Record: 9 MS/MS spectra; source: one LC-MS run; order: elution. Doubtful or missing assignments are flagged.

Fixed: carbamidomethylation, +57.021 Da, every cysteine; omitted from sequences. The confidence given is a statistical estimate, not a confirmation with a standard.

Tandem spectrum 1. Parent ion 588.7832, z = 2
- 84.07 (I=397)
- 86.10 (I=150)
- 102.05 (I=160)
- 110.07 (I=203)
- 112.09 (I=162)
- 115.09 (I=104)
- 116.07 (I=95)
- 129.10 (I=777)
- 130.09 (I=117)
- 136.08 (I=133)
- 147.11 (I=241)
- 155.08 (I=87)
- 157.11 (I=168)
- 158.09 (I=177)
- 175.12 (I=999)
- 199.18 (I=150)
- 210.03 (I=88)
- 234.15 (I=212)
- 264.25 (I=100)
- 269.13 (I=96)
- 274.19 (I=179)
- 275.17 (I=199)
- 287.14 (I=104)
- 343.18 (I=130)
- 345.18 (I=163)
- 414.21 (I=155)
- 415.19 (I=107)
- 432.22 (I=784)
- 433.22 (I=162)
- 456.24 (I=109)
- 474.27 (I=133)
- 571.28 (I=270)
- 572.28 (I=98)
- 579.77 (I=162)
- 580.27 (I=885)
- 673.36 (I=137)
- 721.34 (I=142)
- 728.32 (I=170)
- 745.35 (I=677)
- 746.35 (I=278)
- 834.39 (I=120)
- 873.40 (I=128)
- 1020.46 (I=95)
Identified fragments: y1 +R at 175.12 | y3 +QE at 432.22 | y7 at 834.39 | y9 +GE at 1020.46 | b3 +RGE at 343.18 | b7 at 745.35 | b8 +Q at 873.40 | y1-H2O at 157.11 | y1-NH3 at 158.09 | y2-NH3 at 287.14 | y3-H2O at 414.21 | y3-NH3 at 415.19 | b7-NH3 at 728.32 | parent-H2O++ at 579.77 | parent-NH3++ at 580.27 | immonium L/I at 86.10 | immonium E at 102.05 | immonium R-NH3 at 112.09
Peptide: RGELSSDQER (confidence 99%)
Monoisotopic mass: 1175.5531 Da
Matched intensity: 53%
Backbone bonds with an ion: 5 of 9
Protein's organism: Streptococcus pneumoniae
Order not shown by the fragments: G2-E3, L4-D7

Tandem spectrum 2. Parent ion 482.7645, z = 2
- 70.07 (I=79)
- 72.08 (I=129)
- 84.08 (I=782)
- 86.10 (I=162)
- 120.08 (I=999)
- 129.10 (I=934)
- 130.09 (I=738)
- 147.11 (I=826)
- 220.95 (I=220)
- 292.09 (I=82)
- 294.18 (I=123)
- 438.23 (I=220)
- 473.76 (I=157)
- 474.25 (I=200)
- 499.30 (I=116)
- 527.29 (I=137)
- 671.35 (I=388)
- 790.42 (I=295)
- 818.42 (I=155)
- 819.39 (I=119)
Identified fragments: y1 +K at 147.11 | y2 +F at 294.18 | y4 +SG at 438.23 | b4 at 527.29 | b6 +SG at 671.35 | b7 +F at 818.42 | y1-H2O at 129.10 | y1-NH3 at 130.09 | y7-H2O at 790.42 | a4 at 499.30 | parent-H2O++ at 473.76 | parent-NH3++ at 474.25 | immonium K-NH3 at 84.08 | immonium L/I at 86.10 | immonium F at 120.08
Peptide: RLQESGFK (confidence 90%)
Monoisotopic mass: 963.5138 Da
Matched intensity: 91%
Backbone bonds with an ion: 3 of 7
Protein's organism: Streptococcus pneumoniae
Order not shown by the fragments: R1-E4, S5-G6

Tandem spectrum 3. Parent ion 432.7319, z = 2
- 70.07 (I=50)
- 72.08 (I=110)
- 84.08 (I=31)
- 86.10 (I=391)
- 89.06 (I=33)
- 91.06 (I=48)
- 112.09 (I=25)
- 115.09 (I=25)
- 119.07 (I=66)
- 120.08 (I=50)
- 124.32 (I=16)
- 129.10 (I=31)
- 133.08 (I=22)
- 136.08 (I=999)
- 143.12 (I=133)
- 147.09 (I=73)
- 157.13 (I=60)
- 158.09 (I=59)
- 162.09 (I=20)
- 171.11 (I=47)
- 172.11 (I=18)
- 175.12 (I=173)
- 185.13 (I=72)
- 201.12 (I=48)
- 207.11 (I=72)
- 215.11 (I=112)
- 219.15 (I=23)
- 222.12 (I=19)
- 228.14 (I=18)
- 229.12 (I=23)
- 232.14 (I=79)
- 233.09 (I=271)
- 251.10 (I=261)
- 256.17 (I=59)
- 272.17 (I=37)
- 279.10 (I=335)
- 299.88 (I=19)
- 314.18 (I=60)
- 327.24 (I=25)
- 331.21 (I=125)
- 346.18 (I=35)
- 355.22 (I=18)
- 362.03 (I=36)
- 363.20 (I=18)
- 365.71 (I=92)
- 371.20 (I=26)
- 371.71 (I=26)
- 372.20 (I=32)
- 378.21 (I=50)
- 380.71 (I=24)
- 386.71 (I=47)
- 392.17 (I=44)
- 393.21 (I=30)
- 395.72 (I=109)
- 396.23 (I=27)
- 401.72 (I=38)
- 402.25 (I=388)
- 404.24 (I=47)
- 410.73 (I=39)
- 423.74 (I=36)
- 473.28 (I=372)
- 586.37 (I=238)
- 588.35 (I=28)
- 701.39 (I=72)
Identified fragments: y1 +R at 175.12 | y2 +G at 232.14 | y3 +V at 331.21 | y4 +A at 402.25 | y5 +A at 473.28 | y6 +L at 586.37 | y7 +D at 701.39 | b2 +YD at 279.10 | y1-NH3 at 158.09 | y2-NH3 at 215.11 | y3-NH3 at 314.18 | a2 at 251.10 | internal-AV-CO at 143.12 | internal-LA-CO at 157.13 | internal-AV at 171.11 | internal-LA at 185.13 | internal-AVG at 228.14 | internal-LAA at 256.17 | immonium V at 72.08 | immonium L/I at 86.10 | immonium R-NH3 at 112.09 | immonium Y at 136.08
Peptide: YDLAAVGR (confidence 99%)
Monoisotopic mass: 863.4501 Da
Matched intensity: 70%
Backbone bonds with an ion: 7 of 7
Protein's organism: Streptococcus pneumoniae
Order not shown by the fragments: none

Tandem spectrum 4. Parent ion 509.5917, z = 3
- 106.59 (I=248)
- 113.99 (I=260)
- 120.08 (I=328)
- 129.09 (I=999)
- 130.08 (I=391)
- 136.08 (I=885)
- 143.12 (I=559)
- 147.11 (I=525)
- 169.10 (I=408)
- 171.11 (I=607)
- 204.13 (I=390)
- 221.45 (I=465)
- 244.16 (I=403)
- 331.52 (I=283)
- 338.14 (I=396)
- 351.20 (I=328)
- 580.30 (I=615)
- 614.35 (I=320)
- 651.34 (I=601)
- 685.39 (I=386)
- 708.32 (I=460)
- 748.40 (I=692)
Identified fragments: y1 +K at 147.11 | y3 +GF at 351.20 | y5 +TQ at 580.30 | y6 +A at 651.34 | y7 +P at 748.40 | b3 +AHE at 338.14 | b7 at 708.32 | y1-NH3 at 130.08 | immonium F at 120.08
Peptide: AHELEAGAPATQGFK (confidence 90%)
Monoisotopic mass: 1525.7525 Da
Matched intensity: 41%
Backbone bonds with an ion: 7 of 14
Protein's organism: Streptococcus pneumoniae
Order not shown by the fragments: A1-E3, L4-G7, T11-Q12, G13-F14

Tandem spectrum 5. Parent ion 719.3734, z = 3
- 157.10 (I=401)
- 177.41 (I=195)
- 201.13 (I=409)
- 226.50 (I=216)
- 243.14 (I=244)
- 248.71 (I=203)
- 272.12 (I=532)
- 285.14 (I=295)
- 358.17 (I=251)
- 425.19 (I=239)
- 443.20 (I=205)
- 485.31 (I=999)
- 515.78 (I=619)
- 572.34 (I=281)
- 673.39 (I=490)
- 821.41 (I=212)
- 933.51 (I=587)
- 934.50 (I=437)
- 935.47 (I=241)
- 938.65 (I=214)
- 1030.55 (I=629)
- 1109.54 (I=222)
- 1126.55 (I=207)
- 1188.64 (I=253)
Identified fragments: y5 at 485.31 | y6 +S at 572.34 | y7 +T at 673.39 | y9 +PY at 933.51 | y10 +P at 1030.55 | y10++ at 515.78 | y12 +AS at 1188.64 | b2 +GV at 157.10 | b3 +D at 272.12 | b8 at 821.41 | b11 +FAS at 1126.55 | internal-HFAS at 443.20
Peptide: GVDIEAVHFASPPYTSPGALK (confidence 90%)
Monoisotopic mass: 2155.0950 Da
Matched intensity: 63%
Backbone bonds with an ion: 9 of 20
Protein's organism: Streptococcus pneumoniae
Order not shown by the fragments: G1-V2, I4-H8, A10-S11, P13-Y14, P17-K21

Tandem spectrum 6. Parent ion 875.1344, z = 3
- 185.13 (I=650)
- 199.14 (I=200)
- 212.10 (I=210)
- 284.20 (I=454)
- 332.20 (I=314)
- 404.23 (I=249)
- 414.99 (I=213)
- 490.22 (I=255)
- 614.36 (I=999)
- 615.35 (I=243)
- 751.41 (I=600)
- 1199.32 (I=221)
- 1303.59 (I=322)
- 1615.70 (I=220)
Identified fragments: y3 +TQR at 404.23 | y5 +PI at 614.36 | y6 +H at 751.41 | b2 +LA at 185.13 | b3 +V at 284.20 | internal-PN at 212.10
Peptide: LAVAPNGSISYINDVSASIHPITQR (confidence 60%)

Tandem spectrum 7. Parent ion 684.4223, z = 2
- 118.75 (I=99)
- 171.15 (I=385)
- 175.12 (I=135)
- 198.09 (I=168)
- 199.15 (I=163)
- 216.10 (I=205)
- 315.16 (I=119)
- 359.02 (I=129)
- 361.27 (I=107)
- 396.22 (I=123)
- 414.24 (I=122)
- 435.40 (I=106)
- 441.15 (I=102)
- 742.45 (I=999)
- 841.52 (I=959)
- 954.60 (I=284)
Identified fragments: y1 +R at 175.12 | y8 at 742.45 | y9 +V at 841.52 | y10 +L at 954.60 | b2 +VV at 199.15 | b4 +NT at 414.24 | b4-H2O at 396.22 | a2 at 171.15 | internal-VNT at 315.16
Peptide: VVNTLVGGVAGLLR (confidence 90%)
Monoisotopic mass: 1366.8296 Da
Matched intensity: 78%
Backbone bonds with an ion: 5 of 13
Protein's organism: Streptococcus pneumoniae
Order not shown by the fragments: N3-T4, G7-L13

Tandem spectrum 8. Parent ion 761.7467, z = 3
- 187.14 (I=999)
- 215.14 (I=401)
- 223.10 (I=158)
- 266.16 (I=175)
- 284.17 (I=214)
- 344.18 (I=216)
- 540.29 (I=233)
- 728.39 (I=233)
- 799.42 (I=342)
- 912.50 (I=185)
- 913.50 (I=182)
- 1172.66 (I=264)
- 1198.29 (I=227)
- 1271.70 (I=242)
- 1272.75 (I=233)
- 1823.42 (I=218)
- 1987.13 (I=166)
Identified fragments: y2 +HK at 284.17 | y6 at 728.39 | y7 +A at 799.42 | y8 +L at 912.50 | y10 +FI at 1172.66 | b2 +TL at 215.14 | b3 +E at 344.18 | y2-H2O at 266.16 | a2 at 187.14
Peptide: TLEEPTQNVVFILATTELHK (confidence 90%)
Monoisotopic mass: 2282.2158 Da
Matched intensity: 65%
Backbone bonds with an ion: 7 of 19
Protein's organism: Streptococcus pneumoniae
Order not shown by the fragments: T1-L2, E4-V10, F11-I12, T15-L18, H19-K20

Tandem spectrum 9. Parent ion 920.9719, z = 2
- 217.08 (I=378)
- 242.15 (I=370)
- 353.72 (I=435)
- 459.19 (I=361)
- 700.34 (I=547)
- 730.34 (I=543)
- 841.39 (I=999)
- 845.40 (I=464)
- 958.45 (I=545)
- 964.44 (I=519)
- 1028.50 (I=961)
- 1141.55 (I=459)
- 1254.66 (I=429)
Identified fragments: y9 at 1028.50 | y11 +LL at 1254.66 | b3 +GAI at 242.15 | b7 at 700.34
Peptide: GAISEELLAEFSNYGIK (confidence 90%)
Monoisotopic mass: 1839.9254 Da
Matched intensity: 33%
Backbone bonds with an ion: 4 of 16
Protein's organism: Streptococcus pneumoniae
Order not shown by the fragments: G1-I3, S4-E6, A9-K17

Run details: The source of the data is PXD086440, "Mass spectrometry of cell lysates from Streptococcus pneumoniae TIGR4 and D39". The study covers Streptococcus pneumoniae TIGR4 and Streptococcus pneumoniae D39. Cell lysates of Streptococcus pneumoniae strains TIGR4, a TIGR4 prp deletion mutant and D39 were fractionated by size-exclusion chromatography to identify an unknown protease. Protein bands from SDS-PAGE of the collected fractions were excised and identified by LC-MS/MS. Proteolysis: trypsin. Note that the instrument was Q Exactive HF.